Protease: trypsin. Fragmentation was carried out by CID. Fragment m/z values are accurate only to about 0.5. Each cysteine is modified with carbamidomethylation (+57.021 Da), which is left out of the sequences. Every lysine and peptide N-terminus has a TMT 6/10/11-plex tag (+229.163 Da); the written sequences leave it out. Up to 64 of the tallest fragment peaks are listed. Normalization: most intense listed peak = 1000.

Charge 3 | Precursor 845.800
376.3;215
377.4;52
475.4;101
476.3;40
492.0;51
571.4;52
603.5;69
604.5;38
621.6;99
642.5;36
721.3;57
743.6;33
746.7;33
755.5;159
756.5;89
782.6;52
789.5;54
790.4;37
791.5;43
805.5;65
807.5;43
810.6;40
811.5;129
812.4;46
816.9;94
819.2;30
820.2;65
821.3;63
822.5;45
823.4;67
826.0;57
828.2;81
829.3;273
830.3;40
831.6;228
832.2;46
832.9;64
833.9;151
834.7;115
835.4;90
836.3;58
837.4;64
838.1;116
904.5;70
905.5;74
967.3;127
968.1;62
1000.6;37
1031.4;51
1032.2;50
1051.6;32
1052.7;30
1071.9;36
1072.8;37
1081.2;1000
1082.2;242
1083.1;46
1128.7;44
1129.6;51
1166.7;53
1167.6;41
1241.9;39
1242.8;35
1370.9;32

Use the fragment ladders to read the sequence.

A precursor at m/z 845.800 with charge 3+ means a neutral mass of 2534.378 Da.

The y series goes from the C-terminus, and its starting value is water plus a proton (19.018):
y1 376.3: +357.3 = K(+229.16)
y2 475.4: +99.1 = V
y3 603.5: +128.1 = Q
y4 789.5: +186.0 = W
y5 904.5: +115.0 = D
y6 1051.6: +147.1 = F
y7 1166.7: +115.1 = D
Step from the final y ion to the whole peptide (MH+): 1368.7 = a gap of unknown composition

b series from the N-terminal end, starting value H+ (1.007):
b(n) 571.4: +570.4 = a gap of unknown composition
b(n) 642.5: +71.1 = A
b(n) 755.5: +113.0 = L/I
b(n) 1000.6: +245.1 = a gap that may be M + N (this step gives no order)
b(n) 1128.7: +128.1 = Q
b(n) 1241.9: +113.2 = L/I

From b 1241.9, y 1166.7 and the neutral mass: 127.8 = Q

These singly charged ions give only part of the sequence: {570.4}AL{245.1}QLQDFDWQVK. Leu and Ile weigh the same, so both are written L.

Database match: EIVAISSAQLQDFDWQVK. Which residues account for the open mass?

The gap of 570.4 is (+229.16)-EIV, calculated 570.358.
The gap of 245.1 is SSA, calculated 245.101.
Peptide mass: 2534.379 Da (calculated).

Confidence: 99%
Peak labels: y1 = 376.3 | y2 = 475.4 | y3 = 603.5 | y4 = 789.5 | y5 = 904.5 | y6 = 1051.6 | y7 = 1166.7 | b3 = 571.4 | b4 = 642.5 | b5 = 755.5 | b8 = 1000.6 | b9 = 1128.7 | b10 = 1241.9 | b10^2 = 621.6 | b13^2 = 816.9 | b15^2 = 967.3 | y1 iso1 = 377.4 | y2 iso1 = 476.3 | b5 iso1 = 756.5 | y7 iso1 = 1167.6 | b10 iso1 = 1242.8